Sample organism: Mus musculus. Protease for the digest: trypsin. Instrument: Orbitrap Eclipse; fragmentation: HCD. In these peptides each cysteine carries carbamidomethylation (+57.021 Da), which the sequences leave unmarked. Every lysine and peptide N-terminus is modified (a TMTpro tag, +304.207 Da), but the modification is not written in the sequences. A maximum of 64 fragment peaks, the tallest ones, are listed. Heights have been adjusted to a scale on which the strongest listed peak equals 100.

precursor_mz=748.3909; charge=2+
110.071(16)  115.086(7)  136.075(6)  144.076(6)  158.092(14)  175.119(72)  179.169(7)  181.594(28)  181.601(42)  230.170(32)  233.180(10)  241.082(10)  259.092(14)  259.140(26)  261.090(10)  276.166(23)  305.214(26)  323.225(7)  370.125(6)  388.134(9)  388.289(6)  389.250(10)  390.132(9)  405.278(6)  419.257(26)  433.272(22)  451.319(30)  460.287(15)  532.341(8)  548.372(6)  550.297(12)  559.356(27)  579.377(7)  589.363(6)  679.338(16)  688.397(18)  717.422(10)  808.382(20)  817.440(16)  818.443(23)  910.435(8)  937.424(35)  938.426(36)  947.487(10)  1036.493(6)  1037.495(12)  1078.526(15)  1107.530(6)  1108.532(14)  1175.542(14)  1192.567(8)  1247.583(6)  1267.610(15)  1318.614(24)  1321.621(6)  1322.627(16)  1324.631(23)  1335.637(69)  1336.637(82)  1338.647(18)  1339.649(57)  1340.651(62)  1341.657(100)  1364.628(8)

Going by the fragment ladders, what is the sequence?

The uncharged mass of the precursor at m/z 748.3909 (2+) is 1494.767 Da.

The y ions, taken from the C-terminus, build up from water plus a proton (19.018):
y1 175.119: +156.101 = R
y2 276.166: +101.047 = T
y3 389.250: +113.084 = L/I
y4 460.287: +71.037 = A
y5 559.356: +99.069 = V
y6 688.397: +129.041 = E
y7 817.440: +129.043 = E
Last y ion to whole peptide (MH+): 678.33 = a gap (residues unknown)

b series, reading in from the N-terminus, initial value a proton (1.007):
b1 419.257: +418.250 = N with the terminal +304.21
b2 550.297: +131.040 = M
b3 679.338: +129.041 = E
b4 808.382: +129.044 = E
b5 937.424: +129.042 = E
b6 1036.493: +99.069 = V
b7 1107.530: +71.037 = A
From the last b ion up to MH+ less water: 370.23 = a gap (residues unknown)

Sequence matched: NMEEEVAITR (theoretical mass 1494.767 Da). The steps do not tell L from I, so the letters chosen there are not shown by the ladders.

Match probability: 99%
Explained peaks:
* 175.119 = y1
* 938.426 = b5 13C
* 937.424 = b5
* 559.356 = y5
* 259.140 = y2-NH3
* 419.257 = b1
* 305.214 = whole tag
* 276.166 = y2
* 808.382 = b4
* 688.397 = y6
* 817.440 = y7
* 679.338 = b3
* 460.287 = y4
* 158.092 = y1-NH3
* 550.297 = b2
* 389.250 = y3
* 390.132 = internal MEE
* 388.134 = internal EEE
* 1036.493 = b6
* 1107.530 = b7
* 370.125 = internal EEE-H2O